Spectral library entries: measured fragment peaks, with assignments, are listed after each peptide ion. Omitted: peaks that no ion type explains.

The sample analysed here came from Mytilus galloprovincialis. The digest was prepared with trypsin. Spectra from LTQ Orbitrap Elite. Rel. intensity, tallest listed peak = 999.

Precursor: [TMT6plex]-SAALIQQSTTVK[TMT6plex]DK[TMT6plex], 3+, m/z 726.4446
230.170 999 intact tag
289.207 72 a1
317.202 70 b1
360.244 71 a2
376.276 274 y1
388.238 176 b2
431.282 74 a3
459.276 433 b3
491.302 68 y2
572.361 632 b4
685.442 316 b5
813.499 77 b6
1236.753 102 y7
1364.809 72 y8
Est. probability: 99%

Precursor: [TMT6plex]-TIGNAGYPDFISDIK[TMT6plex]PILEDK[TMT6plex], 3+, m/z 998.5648
120.080 75 imm(F)
136.076 111 imm(Y)
230.170 999 intact tag
303.222 117 a1
331.218 250 b1
376.276 271 y1
416.305 81 a2
444.301 117 b2
491.304 89 y2
501.322 85 b3
587.371 87 a4
615.364 151 b4
620.343 112 y3
686.404 81 b5
733.428 105 y4
743.424 369 b6
878.487 161 a7
906.484 292 b7
943.566 593 y6
1118.553 112 b9
Est. probability: 99%

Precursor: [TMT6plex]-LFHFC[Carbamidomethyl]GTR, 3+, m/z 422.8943
110.072 999 imm(H)
120.081 572 imm(F)
133.044 34 imm(C(cam))
158.094 85 y1-NH3
175.120 125 y1
218.061 42 int. C[Carbamidomethyl]G
230.171 379 intact tag
257.141 59 int. FH-CO
259.142 59 y2-NH3
285.136 44 int. FH
308.108 30 int. FC[Carbamidomethyl]
315.261 300 a1
316.164 50 y3-NH3
319.109 46 int. C[Carbamidomethyl]GT
333.190 105 y3
343.257 623 b1
462.331 168 a2
476.195 80 y4-NH3
490.326 498 b2
493.222 250 y4
599.391 111 a3
627.385 62 b3
640.291 258 y5
777.350 84 y6
Est. probability: 99%

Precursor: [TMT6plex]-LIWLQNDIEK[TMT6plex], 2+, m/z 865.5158
159.092 52 imm(W)
230.170 999 intact tag
315.259 246 a1
343.254 517 b1
376.275 175 y1
456.337 370 b2
505.317 45 y2
618.400 65 y3
642.419 135 b3
883.551 42 b5
1112.620 69 b7
Est. probability: 99%